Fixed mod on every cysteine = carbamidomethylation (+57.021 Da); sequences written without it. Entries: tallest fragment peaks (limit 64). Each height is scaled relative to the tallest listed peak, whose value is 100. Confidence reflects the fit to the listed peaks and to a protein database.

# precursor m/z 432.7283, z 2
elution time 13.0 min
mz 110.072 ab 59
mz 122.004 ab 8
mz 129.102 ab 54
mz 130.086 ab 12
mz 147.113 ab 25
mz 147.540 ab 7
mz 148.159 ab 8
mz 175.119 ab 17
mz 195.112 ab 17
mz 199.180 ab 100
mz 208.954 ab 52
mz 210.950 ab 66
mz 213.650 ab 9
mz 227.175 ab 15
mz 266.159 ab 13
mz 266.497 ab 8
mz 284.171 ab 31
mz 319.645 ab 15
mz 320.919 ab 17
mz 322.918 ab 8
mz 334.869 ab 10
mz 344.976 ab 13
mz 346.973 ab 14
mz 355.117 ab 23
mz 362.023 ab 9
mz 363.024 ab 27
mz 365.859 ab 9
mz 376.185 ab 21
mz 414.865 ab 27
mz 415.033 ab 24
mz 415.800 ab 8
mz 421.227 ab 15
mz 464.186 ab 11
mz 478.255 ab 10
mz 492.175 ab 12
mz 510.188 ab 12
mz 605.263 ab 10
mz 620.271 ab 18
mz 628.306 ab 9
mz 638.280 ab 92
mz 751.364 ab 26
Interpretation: LLCGHHK (0.99)
Chemical formula: C37H61N13O9S
Matched intensity: 56%
Cleavages seen: 6 of 6
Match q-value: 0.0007
Protein: Nuclear transcription factor, X-box binding-like 1 (Nfxl1, E9Q8I7)
Location: 323-329
Species: Mus musculus
Interpreted peaks: 199.18 a2, 638.28 y5, 110.07 imm H, 129.10 y1-H2O, 284.17 y2, 751.36 y6, 147.11 y1, 355.12 internal-CGH, 376.19 y6++, 421.23 y3, 319.65 y5++, 227.18 b2, 266.16 y2-H2O, 492.18 internal-CGHH, 130.09 y1-NH3, 478.26 y4

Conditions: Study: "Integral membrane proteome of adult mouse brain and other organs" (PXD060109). The sample was sourced from Mus musculus. Recorded for this sample: genotype: wild type; material: intestine; extract: integral membrane fraction (carbonate-extracted); time: adult. The protein sample was treated with trypsin for digestion.